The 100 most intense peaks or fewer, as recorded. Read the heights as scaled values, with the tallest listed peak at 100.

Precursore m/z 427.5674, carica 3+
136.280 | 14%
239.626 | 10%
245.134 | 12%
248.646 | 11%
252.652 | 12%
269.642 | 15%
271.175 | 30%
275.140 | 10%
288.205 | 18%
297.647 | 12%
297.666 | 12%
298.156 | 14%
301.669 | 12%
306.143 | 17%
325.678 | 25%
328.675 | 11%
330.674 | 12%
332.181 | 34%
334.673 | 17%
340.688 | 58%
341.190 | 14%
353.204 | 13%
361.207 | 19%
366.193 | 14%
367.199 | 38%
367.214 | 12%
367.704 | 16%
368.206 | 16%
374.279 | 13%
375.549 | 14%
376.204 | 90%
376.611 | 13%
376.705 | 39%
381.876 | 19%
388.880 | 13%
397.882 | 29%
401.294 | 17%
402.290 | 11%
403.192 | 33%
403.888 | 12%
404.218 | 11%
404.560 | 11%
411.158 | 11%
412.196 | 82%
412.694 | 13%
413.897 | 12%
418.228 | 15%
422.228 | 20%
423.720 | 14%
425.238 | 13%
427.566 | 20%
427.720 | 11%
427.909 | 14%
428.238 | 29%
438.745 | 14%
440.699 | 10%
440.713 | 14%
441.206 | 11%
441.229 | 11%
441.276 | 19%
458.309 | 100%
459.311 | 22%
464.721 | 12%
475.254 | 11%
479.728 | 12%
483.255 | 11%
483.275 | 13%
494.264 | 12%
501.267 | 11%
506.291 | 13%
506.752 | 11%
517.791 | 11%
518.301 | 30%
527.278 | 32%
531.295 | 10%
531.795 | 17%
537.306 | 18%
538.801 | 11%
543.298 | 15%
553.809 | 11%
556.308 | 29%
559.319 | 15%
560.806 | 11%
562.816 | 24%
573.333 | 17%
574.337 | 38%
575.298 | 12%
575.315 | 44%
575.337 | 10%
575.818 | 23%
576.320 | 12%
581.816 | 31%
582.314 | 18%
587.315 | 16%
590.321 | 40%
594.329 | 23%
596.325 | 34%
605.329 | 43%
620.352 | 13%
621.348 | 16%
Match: ASSVLVIDGLLR, carrying a calcium ion in place of two protons (+37.947 Da) at an undetermined site (very likely)
Protein match: Glucagon receptor (GCGR, P47871) | Residues: 188-199 | Species: Homo sapiens
Fragment assignments:
271.175 y2-NH3
288.205 y2
306.143 y5^2
401.294 y3
403.888 y11^3
427.566 prec^3
441.276 y4-NH3
458.309 y4
459.311 y4 13C
518.301 y9^2
596.325 y11-H2O^2
605.329 y11^2

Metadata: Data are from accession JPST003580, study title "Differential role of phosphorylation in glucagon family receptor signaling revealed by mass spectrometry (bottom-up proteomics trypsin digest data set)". Species: Homo sapiens. Recorded for this sample: strain: FreeStyle 293-F; material: cells; treatment: biotinylated GCGR agonist; dose: 1 µM; time: 10 min. The peptides come from proteins digested with trypsin.